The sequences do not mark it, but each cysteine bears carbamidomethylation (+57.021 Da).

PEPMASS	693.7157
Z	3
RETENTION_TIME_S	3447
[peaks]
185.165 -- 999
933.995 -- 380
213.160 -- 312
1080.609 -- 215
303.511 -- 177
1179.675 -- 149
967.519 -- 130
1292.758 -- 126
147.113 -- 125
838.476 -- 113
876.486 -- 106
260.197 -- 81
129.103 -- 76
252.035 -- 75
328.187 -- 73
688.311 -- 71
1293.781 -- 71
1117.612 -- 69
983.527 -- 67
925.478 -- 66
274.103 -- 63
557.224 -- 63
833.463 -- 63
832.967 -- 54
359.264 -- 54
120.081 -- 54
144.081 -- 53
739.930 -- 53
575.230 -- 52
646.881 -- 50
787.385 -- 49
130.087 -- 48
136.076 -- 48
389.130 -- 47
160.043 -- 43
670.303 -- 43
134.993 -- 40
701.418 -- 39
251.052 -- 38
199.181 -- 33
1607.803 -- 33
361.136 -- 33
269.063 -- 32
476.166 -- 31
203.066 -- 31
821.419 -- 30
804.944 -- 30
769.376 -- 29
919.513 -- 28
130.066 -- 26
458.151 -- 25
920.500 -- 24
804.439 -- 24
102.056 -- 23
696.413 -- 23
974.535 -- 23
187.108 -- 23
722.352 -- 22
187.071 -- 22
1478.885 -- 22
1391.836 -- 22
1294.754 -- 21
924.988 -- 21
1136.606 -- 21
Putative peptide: LVDSGESVLVIEHNLDVIK
Confidence: very strong, 99%
PTMs: none
Chemical formula: C92H155N23O31
Monoisotopic mass: 2078.1259 Da
Precursor error: -0.3 ppm
Intensity explained: 77%
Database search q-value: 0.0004
Residues the ladder does not order: G5-E6, N14-D16
Peak assignments: imm. E (102.056), y1-H2O+ (129.103), y1-NH3+ (130.087), y1+ (147.113), a2+ (185.165), int. GE (187.071), int. SV (187.108), int. DS (203.066), b2+ (213.160), y2+ (260.197), int. SGE (274.103), b3+ (328.187), y3+ (359.264), int. SGES (361.136), int. DSGE (389.130), y11++ (646.881), b7-H2O+ (670.303), b7+ (688.311), y12++ (696.413), y6+ (701.418), y13++ (739.930), b8-H2O+ (769.376), b8+ (787.385), y15++ (832.967), y15++ isotope (833.463), y7+ (838.476), y16++ (876.486), y17-H2O++ (924.988), y17-NH3++ (925.478), y17++ (933.995), y8+ (967.519), y18-H2O++ (974.535), y18++ (983.527), y9+ (1080.609), y10+ (1179.675), y11+ (1292.758), y12+ (1391.836)

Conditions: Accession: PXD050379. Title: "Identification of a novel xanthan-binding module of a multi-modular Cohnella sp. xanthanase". Sampled organism(s): Cohnella sp. Protease used: trypsin. Fragmentation: HCD; instrument: Q Exactive HF.